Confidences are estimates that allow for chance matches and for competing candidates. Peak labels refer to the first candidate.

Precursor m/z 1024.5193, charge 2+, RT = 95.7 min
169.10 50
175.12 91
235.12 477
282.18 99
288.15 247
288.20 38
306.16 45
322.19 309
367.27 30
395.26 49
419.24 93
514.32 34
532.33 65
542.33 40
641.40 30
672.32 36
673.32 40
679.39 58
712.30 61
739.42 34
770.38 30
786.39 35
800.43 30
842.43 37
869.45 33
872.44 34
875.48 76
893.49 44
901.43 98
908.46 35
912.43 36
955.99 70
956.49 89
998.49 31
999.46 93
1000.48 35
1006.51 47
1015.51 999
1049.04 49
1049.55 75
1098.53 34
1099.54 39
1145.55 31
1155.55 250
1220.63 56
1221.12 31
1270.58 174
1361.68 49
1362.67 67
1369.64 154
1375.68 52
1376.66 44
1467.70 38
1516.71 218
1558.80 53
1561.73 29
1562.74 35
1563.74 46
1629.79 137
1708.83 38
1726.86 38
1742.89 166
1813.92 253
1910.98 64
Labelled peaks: 169.10 internal-PA; 175.12 y1; 235.12 b2; 282.18 internal-PAL; 288.15 b3-H2O; 306.16 b3; 322.19 y2; 395.26 internal-PALL; 419.24 b4; 514.32 b5-H2O; 532.33 b5; 542.33 internal-PALLF; 641.40 internal-PALLFV; 679.39 b6; 712.30 y6; 875.48 b8-H2O; 893.49 b8; 912.43 y8; 955.99 y18(2+); 956.49 y18(2+) isotope; 999.46 y9; 1015.51 p-H2O(2+); 1098.53 y10; 1099.54 y10 isotope; 1155.55 y11; 1270.58 y12; 1369.64 y13; 1516.71 y14; 1629.79 y15; 1708.83 b17-H2O; 1726.86 b17; 1742.89 y16; 1813.92 y17; 1910.98 y18
Rank 1: HPALLFVDGVSSIGSMDFR [0.99]
Molecular formula: C92H142N24O27S | Backbone bonds with an ion: 14 of 18 | Protein: L-aspartate--glyoxylate aminotransferase (bhcA, A1B8Z3) | Protein positions: 163-181 | Residues whose order the peaks leave open: S12-I13, G14-D17

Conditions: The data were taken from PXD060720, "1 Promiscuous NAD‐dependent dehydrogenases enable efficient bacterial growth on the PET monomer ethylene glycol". The sample was taken from Paracoccus denitrificans SD1. The sample: material: cells. Proteins were digested with trypsin. Note that the data were acquired on Orbitrap Exploris 480 with HCD fragmentation.